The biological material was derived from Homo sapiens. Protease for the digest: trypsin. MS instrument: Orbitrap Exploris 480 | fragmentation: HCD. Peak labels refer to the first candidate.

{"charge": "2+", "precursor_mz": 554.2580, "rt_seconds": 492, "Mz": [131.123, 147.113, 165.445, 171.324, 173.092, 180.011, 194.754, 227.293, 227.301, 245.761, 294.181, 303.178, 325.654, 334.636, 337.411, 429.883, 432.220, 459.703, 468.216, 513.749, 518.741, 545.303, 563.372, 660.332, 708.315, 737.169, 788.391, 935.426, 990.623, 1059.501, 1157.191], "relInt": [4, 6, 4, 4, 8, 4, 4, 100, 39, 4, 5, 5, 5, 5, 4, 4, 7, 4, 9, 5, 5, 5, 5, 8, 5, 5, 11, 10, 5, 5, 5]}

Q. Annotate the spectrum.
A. b2 at 173.092 | y2 at 303.178 | y3 at 432.220 | y7-17^2+ at 459.703 | y7^2+ at 468.216 | y8^2+ at 518.741 | y4 at 545.303 | y5 at 660.332 | y6 at 788.391 | y7 at 935.426

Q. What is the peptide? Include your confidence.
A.
#1 ATM[Oxidation]QDLEQR [almost certain]

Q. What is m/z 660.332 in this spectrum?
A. m/z 660.332 is y5: the last 5 residues (DLEQR), charge 1+.

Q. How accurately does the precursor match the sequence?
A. Theoretical m/z 554.2586; mass error -1.1 ppm.

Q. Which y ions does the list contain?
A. y2, y3, y4, y5, y6, y7 and y8.